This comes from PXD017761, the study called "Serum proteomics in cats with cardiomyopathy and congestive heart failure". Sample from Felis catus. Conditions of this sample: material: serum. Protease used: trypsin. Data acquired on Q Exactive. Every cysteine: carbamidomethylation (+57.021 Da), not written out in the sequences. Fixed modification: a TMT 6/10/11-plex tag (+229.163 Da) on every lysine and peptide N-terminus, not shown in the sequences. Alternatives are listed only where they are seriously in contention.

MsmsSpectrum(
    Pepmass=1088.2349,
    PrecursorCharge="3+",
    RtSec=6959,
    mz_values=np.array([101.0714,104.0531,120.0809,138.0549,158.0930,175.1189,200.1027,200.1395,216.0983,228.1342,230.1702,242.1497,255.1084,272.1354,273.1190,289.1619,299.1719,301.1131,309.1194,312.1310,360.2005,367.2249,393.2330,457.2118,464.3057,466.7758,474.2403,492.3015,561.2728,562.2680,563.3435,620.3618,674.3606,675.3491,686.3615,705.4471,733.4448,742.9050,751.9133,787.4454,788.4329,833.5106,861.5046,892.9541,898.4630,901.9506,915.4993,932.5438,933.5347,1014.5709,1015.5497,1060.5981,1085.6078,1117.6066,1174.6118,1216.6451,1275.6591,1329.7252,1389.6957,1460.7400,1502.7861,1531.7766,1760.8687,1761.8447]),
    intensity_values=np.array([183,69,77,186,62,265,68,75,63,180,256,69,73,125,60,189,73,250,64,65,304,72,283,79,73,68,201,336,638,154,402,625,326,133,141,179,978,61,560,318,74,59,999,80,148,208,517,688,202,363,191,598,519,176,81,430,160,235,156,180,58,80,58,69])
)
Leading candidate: YVAGIQAQGGTNINDAMLMAVQLLSNANR 0.99
Theoretical neutral mass: 3261.6801 Da
Mass error: +0.8 ppm
Explained intensity: 79%
Bonds covered: 22 of 28
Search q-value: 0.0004
Order taken from the database: G10-I13, N14-M17
Peaks accounted for:
861.50 → b6
733.44 → b5
932.54 → b7
561.27 → y5
620.36 → b4
1060.60 → b8
1085.61 → y10
915.50 → y8
1216.65 → y11
563.34 → b3
1014.57 → y9
492.30 → b2
674.36 → y6
787.45 → y7
360.20 → y3
393.23 → b1
175.12 → y1
230.17 → whole tag
301.11 → int NDA
1329.73 → y12
474.24 → y4
289.16 → y2
101.07 → imm Q
228.13 → int NI
705.45 → a5
1117.61 → b9
898.46 → y8-NH3
272.14 → y2-NH3
457.21 → y4-NH3
200.14 → int NI-CO
255.11 → int GTN-H2O
299.17 → int GIQ
464.31 → a2
104.05 → imm M
242.15 → int IQ
200.10 → int QA
216.10 → int TN
158.09 → y1-NH3
273.12 → int GTN
833.51 → a6
1760.87 → y16